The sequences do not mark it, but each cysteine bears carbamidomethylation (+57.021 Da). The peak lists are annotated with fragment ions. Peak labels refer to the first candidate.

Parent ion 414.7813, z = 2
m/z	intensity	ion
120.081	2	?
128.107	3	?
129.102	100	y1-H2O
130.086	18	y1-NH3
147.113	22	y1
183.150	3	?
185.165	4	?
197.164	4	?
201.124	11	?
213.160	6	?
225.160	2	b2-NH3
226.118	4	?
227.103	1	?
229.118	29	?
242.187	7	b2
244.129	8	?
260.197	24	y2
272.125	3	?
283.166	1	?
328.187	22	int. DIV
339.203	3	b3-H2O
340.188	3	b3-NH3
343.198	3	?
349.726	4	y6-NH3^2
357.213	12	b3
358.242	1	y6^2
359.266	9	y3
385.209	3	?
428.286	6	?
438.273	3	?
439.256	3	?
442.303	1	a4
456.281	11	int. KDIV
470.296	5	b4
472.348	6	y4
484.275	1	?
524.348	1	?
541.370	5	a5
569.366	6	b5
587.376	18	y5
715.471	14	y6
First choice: IKDIVLK
Match confidence: very high, 99%
Also possible: n/a
PTMs: none
Elemental formula: C39H73N9O10
Precursor mass error: +0.0 ppm
Share of listed intensity explained: 75%
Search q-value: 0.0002
Source protein: cysteine-S-conjugate beta-lyase (TDE_1669, Q73M41)
Residues: 189-195

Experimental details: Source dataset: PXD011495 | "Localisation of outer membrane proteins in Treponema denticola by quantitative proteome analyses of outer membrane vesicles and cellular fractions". The origin of the sample is Treponema denticola ATCC 35405. Recorded for this sample: strain: ATCC 35405. The peptides result from digestion with trypsin. Instrument | Q Exactive.